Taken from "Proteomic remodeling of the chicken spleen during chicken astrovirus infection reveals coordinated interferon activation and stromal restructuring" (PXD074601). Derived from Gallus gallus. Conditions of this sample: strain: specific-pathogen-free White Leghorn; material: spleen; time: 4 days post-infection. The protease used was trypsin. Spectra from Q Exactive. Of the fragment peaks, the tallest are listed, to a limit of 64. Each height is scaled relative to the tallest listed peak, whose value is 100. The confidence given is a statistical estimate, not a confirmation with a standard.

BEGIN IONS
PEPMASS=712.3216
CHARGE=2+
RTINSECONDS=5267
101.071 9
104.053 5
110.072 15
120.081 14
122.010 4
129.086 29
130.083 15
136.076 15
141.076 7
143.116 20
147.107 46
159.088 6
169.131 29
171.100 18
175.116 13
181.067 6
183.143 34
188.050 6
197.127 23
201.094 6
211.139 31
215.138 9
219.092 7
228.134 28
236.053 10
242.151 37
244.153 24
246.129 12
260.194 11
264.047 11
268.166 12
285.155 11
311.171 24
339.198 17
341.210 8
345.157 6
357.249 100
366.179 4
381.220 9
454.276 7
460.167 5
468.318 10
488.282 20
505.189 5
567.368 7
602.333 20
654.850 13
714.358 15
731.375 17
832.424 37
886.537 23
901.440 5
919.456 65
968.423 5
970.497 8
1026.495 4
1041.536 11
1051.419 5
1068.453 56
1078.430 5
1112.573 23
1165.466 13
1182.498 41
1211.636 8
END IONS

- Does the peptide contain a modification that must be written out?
  Yes. To be listed: methylthio (MMTS) blocking on C5.

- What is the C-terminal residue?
  K = lysine.

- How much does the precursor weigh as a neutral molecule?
  It is 1422.629 Da, since (m/z − 1.00728) × 2 gives that value.

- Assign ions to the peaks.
  y3 357.249, y8 919.456, y9 1068.453, y10 1182.498, y7 832.424, b3 242.151, internal LN 228.134, y5 602.333, y6 731.375, y10-NH3 1165.466, internal NC[+45.9877] 264.047, y2 260.194, internal GLN 285.155, internal NC[+45.9877]-CO 236.053, a2 101.071, imm. M 104.053, y9-NH3 1051.419, b5 505.189, y8-H2O 901.440

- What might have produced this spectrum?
  AGLNC[+45.9877]STENMPIK
Match probability: 0.99
Probably co-isolated: IPVAADDIFVHPK, 2+, precursor 711.39. Ions: y8 970.497, y9 1041.536, y10 1112.573, y11 1211.636